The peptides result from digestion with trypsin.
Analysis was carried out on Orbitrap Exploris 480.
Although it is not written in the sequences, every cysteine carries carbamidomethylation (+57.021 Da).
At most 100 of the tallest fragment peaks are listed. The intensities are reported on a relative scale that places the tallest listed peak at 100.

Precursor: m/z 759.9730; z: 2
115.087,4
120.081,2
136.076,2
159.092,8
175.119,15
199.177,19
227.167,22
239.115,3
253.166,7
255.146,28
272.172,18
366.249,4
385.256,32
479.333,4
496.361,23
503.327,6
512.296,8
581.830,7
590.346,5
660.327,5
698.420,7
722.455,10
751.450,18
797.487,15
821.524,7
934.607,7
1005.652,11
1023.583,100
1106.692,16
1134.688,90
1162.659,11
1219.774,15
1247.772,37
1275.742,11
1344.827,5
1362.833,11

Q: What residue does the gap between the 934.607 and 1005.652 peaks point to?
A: The difference is 71.045, which corresponds to alanine (A), residue mass 71.037.

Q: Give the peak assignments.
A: y1 = 175.12, y2 = 272.17, y3 = 385.26, y6 = 698.42, y7 = 797.49, y9 = 1023.58, y9++ = 512.30, y10++ = 590.35, b4 = 496.36, b6 = 722.46, b7 = 821.52, b8 = 934.61, b9 = 1005.65, b9++ = 503.33, b10 = 1134.69, b11 = 1247.77, b12 = 1344.83, y2-NH3 = 255.15, y10-NH3 = 1162.66, y10-NH3++ = 581.83, y11-NH3 = 1275.74, b4-NH3 = 479.33, a10 = 1106.69, a11 = 1219.77

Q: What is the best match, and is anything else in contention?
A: {"LLLRPEVLAEIPR": "almost certain, 99%"}

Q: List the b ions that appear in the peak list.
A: b4, b6, b7, b8, b9, b10, b11 and b12.

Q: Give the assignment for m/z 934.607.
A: Peak m/z 934.607 -> b8: the first 8 residues (LLLRPEVL), charge 1+.

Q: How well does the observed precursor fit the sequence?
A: Theory gives m/z 759.9720; the error is then +1.4 ppm.